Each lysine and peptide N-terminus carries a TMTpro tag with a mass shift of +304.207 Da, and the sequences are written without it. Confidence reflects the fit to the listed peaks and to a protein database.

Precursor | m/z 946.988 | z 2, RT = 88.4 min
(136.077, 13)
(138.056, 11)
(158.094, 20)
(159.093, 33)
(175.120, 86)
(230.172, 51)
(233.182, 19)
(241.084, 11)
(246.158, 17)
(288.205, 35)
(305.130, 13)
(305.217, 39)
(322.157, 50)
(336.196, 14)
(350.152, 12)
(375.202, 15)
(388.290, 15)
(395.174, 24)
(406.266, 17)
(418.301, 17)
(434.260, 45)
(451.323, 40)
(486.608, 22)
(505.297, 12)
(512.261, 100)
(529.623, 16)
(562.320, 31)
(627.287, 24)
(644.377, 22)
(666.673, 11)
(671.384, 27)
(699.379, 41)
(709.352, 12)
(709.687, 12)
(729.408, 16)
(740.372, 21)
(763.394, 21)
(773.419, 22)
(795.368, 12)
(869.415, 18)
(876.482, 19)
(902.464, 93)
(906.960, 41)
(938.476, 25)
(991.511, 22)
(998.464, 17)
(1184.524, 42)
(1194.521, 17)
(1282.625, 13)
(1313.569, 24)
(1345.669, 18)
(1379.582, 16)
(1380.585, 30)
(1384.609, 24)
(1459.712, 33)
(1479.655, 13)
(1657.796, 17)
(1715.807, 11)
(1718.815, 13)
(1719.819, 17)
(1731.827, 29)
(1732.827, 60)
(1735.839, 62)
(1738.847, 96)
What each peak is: y(1)-NH3 = 158.094 | y(1) = 175.120 | y(2) = 288.205 | whole tag = 305.217 | a(1) = 406.266 | b(1) = 434.260 | y(5) = 644.377 | b(4) = 763.394 | y(6) = 773.419 | b(5) = 876.482 | y(7) = 902.464 | p-NH3^2 = 938.476 | b(6) = 991.511 | y(11) = 1345.669 | y(12) = 1459.712
Assignment: ENSQLDEENLELR
Match confidence: 0.99
Elemental formula: C72[13C]7H130N20[15N]2O31
Calculated mass: 1891.9448 Da
Protein match: Girdin (Ccdc88a, Q5SNZ0)
Position in protein: 695-707
Organism: Mus musculus
Precursor neutral mass: 1891.961 Da
Order not fixed by the main ion series: S3-Q4, N9-E11

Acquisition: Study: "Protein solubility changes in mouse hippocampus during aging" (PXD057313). Biological source: Mus musculus. Experimental condition: run type: fraction series; material: hippocampus; fraction: 7. The digestion used trypsin. Spectra were acquired by HCD fragmentation; the instrument was Orbitrap Exploris 480.